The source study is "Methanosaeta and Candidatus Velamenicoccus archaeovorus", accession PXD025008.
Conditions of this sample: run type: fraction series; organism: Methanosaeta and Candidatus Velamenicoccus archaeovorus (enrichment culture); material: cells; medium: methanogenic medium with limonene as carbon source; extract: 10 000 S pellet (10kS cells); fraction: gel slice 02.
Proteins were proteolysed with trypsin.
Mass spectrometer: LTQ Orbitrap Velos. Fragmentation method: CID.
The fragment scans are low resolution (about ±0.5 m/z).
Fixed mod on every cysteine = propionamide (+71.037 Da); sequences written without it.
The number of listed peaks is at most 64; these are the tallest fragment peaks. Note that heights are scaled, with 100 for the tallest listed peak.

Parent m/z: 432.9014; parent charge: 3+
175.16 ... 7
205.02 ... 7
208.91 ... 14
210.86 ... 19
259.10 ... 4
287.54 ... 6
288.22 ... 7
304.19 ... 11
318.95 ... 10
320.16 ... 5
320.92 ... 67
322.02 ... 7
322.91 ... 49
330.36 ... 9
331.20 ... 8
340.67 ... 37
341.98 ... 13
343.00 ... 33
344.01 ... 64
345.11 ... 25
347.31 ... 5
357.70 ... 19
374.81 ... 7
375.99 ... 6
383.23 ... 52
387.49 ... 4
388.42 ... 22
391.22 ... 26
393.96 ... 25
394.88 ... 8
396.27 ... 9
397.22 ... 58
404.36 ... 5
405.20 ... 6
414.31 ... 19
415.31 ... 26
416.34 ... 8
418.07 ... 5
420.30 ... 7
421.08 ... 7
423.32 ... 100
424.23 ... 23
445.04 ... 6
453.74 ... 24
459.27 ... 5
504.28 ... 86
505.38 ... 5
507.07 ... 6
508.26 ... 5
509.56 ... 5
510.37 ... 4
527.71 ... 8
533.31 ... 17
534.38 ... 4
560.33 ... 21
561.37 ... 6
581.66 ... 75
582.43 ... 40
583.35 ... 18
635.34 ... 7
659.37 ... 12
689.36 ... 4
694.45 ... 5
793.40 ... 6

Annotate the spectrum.
175.16 y1; 304.19 y2; 391.22 y3; 504.28 y4; 357.70 y6++; 340.67 b6++; 793.40 b7; 397.22 b7++; 453.74 b8++; 388.42 b7-H2O++; 505.38 y4 isotope

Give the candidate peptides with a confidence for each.
NKPENPLISER (very strong, 99%)